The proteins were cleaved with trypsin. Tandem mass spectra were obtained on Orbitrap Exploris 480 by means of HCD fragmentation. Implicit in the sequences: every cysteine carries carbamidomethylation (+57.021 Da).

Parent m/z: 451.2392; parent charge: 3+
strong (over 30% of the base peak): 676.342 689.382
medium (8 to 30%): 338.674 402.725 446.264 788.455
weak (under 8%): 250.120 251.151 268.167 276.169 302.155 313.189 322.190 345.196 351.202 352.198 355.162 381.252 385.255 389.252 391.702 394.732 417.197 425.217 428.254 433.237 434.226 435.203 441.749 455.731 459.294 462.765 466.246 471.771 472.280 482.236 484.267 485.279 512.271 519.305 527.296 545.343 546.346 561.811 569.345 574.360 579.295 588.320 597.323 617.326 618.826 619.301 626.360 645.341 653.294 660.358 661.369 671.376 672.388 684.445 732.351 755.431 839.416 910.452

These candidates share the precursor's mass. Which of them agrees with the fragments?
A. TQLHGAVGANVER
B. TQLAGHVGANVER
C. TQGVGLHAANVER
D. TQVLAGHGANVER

D, namely TQVLAGHGANVER. Compare the matched b and y ions: 3 for A, 3 for B, 2 for C and 8 for D.

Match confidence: almost certain
Marked peaks: {"588.320": "y5", "645.341": "y6 +G", "391.702": "y7++ +H", "839.416": "y8 +G", "910.452": "y9 +A", "455.731": "y9++", "512.271": "y10++ +L", "561.811": "y11++ +V", "617.326": "y12-NH3++", "689.382": "b7-H2O", "345.196": "b7-H2O++", "466.246": "b10-H2O++"}